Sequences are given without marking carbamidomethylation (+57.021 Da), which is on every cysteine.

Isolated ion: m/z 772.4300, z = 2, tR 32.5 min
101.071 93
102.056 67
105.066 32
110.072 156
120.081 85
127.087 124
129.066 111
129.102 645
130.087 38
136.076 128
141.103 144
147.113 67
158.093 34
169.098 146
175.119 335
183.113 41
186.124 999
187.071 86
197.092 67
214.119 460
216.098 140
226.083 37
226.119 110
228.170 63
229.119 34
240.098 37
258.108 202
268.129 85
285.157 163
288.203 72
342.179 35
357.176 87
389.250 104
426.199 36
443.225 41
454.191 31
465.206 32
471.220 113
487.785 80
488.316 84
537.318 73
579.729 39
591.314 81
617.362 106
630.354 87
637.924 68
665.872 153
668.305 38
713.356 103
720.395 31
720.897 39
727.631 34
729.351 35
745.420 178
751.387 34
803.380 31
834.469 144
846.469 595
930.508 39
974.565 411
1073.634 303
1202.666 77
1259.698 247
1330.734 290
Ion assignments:
175.119,y1
288.203,y2
389.250,y3
488.316,y4
617.362,y5
745.420,y6
846.469,y7
974.565,y8
487.785,y8++
1073.634,y9
537.318,y9++
1202.666,y10
1259.698,y11
630.354,y11++
1330.734,y12
665.872,y12++
214.119,b2
285.157,b3
342.179,b4
471.220,b5
158.093,y1-NH3
197.092,b2-NH3
268.129,b3-NH3
454.191,b5-NH3
186.124,a2
443.225,a5
129.066,internal AG
187.071,internal GE
228.170,internal VK
229.119,internal EV
240.098,internal QE-H2O
258.108,internal QE
357.176,internal QEV
101.071,imm. Q
102.056,imm. E
Possible sequences:
#1 NVAGEVKTQEVTLR (90%)
Modifications: none; Chemical formula: C65H114N20O23; Bonds covered: 12 of 13; Precursor neutral mass: 1542.845 Da

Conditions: The specimen is from Homo sapiens. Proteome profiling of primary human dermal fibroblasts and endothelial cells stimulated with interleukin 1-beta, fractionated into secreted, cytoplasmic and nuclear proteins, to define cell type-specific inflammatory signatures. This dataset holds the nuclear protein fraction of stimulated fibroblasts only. Sample details: material: fibroblast cells; treatment: interleukin 1-beta; extract: nuclear protein fraction; method: data-dependent LC-MS/MS, Q Exactive, label-free. Peptides were produced with trypsin as the protease. How were the ions fragmented? By HCD.